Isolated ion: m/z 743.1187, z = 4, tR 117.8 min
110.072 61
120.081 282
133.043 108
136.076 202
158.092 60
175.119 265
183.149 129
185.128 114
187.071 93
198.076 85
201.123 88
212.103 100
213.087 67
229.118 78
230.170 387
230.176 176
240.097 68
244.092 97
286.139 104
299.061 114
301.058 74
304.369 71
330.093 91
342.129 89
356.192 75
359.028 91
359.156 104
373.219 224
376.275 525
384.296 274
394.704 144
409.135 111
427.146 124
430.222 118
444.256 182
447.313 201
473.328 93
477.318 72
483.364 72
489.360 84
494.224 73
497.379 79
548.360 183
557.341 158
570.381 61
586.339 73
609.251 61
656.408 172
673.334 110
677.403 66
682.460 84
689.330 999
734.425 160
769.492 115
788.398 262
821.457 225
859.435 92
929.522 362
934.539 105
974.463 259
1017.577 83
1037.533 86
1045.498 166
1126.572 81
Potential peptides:
1. [+229.1629]-AEGSDVAN[+0.9840]AVLDGADC[+57.0215]IM[+15.9949]LSGETAK[+229.1629], confident
Modifications: a TMT 6/10/11-plex tag on the N-terminus, deamidation on N8, carbamidomethylation on C16, oxidation on M18 and a TMT 6/10/11-plex tag on K25
Monoisotopic mass: 2968.4411 Da
Precursor mass error: +1.5 ppm
Explained intensity: 43%
Bonds covered: 12 of 24
Source protein: Pyruvate kinase PKM (PKM, P14618)
Position in protein: 343-367
Species: Homo sapiens
Identified fragments: imm C(cam) 133.04; tag ion 230.17; int. DGA 244.09; int. DVA 286.14; int. GSDV 359.16; y1 376.28; y2 447.31; y3 548.36; y4 677.40; b5 689.33; y5 734.43; b6 788.40; y6 821.46; b7 859.44; y7 934.54; b8 974.46; y8-CH4SO 1017.58; b9 1045.50

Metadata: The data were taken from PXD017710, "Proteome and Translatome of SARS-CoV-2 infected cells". Sample source (organism): Homo sapiens. Conditions of this sample: run type: fraction series; material: cells; fraction: 2. Proteolysis: trypsin. Recorded with HCD fragmentation (instrument: Q Exactive HF).